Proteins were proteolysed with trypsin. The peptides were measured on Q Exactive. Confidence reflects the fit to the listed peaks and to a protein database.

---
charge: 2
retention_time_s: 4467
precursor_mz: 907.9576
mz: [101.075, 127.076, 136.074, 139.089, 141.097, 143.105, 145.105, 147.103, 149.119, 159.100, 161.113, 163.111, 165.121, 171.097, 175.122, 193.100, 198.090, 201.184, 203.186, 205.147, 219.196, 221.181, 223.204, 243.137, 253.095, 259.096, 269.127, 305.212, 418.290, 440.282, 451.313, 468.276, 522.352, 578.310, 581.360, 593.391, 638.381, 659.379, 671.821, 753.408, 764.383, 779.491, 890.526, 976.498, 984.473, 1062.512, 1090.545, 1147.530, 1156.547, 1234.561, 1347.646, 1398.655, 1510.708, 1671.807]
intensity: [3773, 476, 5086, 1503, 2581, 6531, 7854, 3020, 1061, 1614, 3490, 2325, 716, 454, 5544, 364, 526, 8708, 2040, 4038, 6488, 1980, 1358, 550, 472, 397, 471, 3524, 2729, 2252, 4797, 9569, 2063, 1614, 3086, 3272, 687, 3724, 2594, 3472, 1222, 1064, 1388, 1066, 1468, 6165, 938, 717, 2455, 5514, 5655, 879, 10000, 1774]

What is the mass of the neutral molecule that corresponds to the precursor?
That works out to 1813.901 Da: (m/z − 1.00728) × 2.

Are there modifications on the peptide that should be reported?
Yes; an iTRAQ 8-plex tag on the N-terminus and deamidation on Q11.

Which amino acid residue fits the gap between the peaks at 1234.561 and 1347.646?
Gap 113.085: leucine or isoleucine (L/I), residue mass 113.084.

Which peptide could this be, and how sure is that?
[+304.2054]-YIGDGSGSDLQ[+0.9840]LER (confidence 0.95)

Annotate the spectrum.
* 136.07 = imm. Y
* 175.12 = y1
* 305.21 = cleaved tag
* 440.28 = a1
* 468.28 = b1
* 581.36 = b2
* 638.38 = b3
* 659.38 = y5
* 753.41 = b4
* 1062.51 = y10
* 1156.55 = b9
* 1234.56 = y12
* 1347.65 = y13
* 1398.66 = b11

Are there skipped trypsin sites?
Zero.

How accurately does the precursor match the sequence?
Error +0.3 ppm vs. calculated m/z 907.9573.

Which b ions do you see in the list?
b1, b2, b3, b4, b9 and b11.